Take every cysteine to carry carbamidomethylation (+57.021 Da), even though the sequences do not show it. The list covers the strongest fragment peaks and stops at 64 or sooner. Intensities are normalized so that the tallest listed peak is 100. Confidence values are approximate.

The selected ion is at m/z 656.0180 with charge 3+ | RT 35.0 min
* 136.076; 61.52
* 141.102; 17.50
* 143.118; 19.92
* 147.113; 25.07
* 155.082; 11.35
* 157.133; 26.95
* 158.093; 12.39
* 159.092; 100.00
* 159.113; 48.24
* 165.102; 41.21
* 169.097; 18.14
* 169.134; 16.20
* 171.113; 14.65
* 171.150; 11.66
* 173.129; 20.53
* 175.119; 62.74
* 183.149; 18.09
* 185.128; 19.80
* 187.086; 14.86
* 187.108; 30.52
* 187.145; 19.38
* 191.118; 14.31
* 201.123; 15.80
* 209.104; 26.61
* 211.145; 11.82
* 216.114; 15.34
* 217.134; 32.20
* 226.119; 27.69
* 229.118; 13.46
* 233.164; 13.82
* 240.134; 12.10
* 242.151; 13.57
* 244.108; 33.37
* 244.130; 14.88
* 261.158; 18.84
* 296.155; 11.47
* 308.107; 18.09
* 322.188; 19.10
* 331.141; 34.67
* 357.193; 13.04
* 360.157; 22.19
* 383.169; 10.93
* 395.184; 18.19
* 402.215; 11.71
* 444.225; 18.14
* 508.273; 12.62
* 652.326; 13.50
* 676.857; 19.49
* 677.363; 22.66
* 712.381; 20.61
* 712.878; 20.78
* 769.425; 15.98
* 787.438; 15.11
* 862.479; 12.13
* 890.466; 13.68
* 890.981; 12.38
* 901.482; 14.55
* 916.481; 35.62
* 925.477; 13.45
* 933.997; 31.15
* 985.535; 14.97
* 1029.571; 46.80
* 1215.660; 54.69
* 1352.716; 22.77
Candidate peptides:
* VSGWLAHWLEQLRENK - confident
Modifications: none; Elemental formula: C90H136N26O24; Monoisotopic mass: 1965.0221 Da; Mass error: +5.1 ppm; Intensity explained: 59%; Bond coverage: 11 of 15; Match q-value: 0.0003
Ion assignments:
147.113  y1
157.133  internal LA-28
159.092  imm W
159.113  a2
169.097  b2-18
185.128  internal LA
187.086  y3-17(2+)
187.108  b2
209.104  internal AH
216.114  internal GW-28
226.119  b3-18
242.151  internal QL
244.108  internal GW
244.130  b3
261.158  y2
322.188  internal LAH
331.141  internal SGW
357.193  internal GWL
395.184  internal AHW
444.225  internal SGWL
676.857  y10(2+)
677.363  y10(2+)+i
712.381  y11(2+)
712.878  y11(2+)+i
769.425  y6-18
787.438  y6
890.466  y14(2+)
916.481  y7
925.477  y15-17(2+)
933.997  y15(2+)
1029.571  y8
1215.660  y9
1352.716  y10

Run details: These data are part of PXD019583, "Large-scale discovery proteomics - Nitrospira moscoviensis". The sample was taken from Nitrospira moscoviensis. The sample: strain: M-1; genome: NZ_CP011801.1; material: cells; medium: NOB mineral salts medium with nitrite; setting: membrane bioreactor, steady state; extract: membrane protein fraction (DDM solubilised). Cleavage enzyme: trypsin. Mass spectrometer: Q Exactive.